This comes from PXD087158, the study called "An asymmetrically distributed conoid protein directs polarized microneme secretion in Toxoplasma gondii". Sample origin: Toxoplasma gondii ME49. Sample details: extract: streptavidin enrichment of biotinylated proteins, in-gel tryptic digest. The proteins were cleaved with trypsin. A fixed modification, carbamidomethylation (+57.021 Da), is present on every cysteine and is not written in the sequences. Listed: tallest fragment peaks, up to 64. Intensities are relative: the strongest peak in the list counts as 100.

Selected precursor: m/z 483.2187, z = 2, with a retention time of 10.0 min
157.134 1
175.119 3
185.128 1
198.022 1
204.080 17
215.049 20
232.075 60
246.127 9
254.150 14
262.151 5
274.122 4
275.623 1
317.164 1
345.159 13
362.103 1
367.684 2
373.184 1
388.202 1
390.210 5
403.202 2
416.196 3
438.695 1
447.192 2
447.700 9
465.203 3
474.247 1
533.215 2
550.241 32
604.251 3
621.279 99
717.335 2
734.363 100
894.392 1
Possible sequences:
  ACIACQSR (0.99)
Elemental formula: C36H64N14O13S2
Theoretical neutral mass: 964.4219 Da
Precursor mass error: +1.0 ppm
Intensity explained: 89%
Bonds covered: 7 of 7
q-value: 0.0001
From protein: G protein gamma domain-containing protein (TGME49_252880, S8FDT0)
Observed mass: 964.423 Da
Residues the ladder does not order: none
Assignments: 157.134 internal IA-CO, 175.119 y1, 185.128 internal IA, 204.080 a2, 232.075 b2, 246.127 internal CI-CO, 262.151 y2, 274.122 internal CI, 275.623 y4²⁺, 317.164 a3, 345.159 b3, 367.684 y6²⁺, 373.184 y3-NH3, 388.202 a4, 390.210 y3, 416.196 b4, 438.695 y7-H2O²⁺, 447.700 y7²⁺, 533.215 y4-NH3, 550.241 y4, 604.251 y5-NH3, 621.279 y5, 717.335 y6-NH3, 734.363 y6, 894.392 y7